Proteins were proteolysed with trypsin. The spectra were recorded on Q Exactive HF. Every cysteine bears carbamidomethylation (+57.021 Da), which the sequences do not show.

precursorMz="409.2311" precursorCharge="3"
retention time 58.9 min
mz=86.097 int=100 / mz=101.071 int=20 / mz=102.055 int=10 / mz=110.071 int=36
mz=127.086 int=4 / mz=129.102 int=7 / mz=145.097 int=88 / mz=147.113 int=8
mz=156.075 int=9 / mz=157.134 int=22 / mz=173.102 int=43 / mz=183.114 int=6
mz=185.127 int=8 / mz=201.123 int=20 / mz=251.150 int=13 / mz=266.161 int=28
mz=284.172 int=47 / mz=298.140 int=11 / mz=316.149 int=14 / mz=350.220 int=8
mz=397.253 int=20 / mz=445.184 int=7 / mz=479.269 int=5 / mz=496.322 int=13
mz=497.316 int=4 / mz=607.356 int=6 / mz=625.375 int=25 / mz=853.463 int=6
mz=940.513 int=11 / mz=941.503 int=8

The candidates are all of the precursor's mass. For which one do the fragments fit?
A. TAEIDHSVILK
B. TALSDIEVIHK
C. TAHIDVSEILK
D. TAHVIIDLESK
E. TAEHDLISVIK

TALSDIEVIHK (B). A count of matched b and y ions gives 1 for A, 7 for B, 1 for C, 1 for D and 1 for E.

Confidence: secure
Peak annotations: imm(L/I) 86.10 | a2 145.10 | y2 284.17 | imm(H) 110.07 | y2-18 266.16 | y5 625.38 | int AL-28 157.13 | y3 397.25 | int LS 201.12 | int LSD 316.15 | y4 496.32 | int IH 251.15 | y8 940.51 | int LSD-18 298.14 | imm(E) 102.06 | int VIH 350.22 | y1 147.11 | int AL 185.13 | y1-18 129.10 | int LS-18 183.11 | y5-18 607.36 | y7 853.46